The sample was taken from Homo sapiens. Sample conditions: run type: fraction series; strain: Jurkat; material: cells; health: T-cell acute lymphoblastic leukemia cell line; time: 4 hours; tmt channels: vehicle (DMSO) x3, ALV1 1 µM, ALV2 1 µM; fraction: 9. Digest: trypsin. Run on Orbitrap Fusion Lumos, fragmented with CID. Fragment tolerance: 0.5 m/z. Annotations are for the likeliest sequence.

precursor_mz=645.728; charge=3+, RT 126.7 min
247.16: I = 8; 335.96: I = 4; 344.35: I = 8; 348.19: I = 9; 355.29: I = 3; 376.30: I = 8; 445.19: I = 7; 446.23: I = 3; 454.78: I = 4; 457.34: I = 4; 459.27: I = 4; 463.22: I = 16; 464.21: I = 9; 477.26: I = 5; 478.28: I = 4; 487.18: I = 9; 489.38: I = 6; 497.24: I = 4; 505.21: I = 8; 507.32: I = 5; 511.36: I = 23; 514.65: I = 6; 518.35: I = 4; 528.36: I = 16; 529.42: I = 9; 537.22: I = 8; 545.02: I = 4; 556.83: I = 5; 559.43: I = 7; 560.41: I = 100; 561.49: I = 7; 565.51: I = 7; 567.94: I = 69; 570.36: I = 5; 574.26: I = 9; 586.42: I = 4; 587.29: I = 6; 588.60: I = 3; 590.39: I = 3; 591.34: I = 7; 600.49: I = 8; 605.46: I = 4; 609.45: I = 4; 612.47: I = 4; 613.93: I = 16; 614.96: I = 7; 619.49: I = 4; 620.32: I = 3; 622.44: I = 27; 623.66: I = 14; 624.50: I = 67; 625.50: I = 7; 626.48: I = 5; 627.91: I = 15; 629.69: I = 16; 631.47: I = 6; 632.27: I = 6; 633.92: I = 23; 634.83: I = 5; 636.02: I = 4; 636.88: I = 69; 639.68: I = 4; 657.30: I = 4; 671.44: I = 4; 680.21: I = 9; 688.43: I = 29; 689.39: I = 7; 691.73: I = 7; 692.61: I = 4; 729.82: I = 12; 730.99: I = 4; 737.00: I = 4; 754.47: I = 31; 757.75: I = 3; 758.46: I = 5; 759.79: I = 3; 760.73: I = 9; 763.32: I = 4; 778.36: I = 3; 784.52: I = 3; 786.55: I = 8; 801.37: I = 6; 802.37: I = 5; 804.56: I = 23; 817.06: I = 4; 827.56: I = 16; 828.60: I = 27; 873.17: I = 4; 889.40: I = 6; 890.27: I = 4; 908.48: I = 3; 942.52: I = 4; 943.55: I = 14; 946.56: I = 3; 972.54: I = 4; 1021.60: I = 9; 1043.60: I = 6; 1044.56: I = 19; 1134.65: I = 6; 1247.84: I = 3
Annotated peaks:
y1	376.30
y2	463.22
b8 2+	511.36
y3	560.41
y3 iso1	561.49
b9 2+	567.94
b10 2+	624.50
y4	688.43
y4 iso1	689.39
b5	754.47
y5	801.37
b7	908.48
b8	1021.60
b9	1134.65
b10	1247.84
Putative peptide: (tmt)-EPVAQPGLLLQPSK(tmt) 99%
Modified residues: a TMT 6/10/11-plex tag on the N-terminus and a TMT 6/10/11-plex tag on K14; Monoisotopic mass: 1934.1606 Da; Backbone bonds with an ion: 8 of 13; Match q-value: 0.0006; Order not fixed by the main ion series: E1-Q5, P6-G7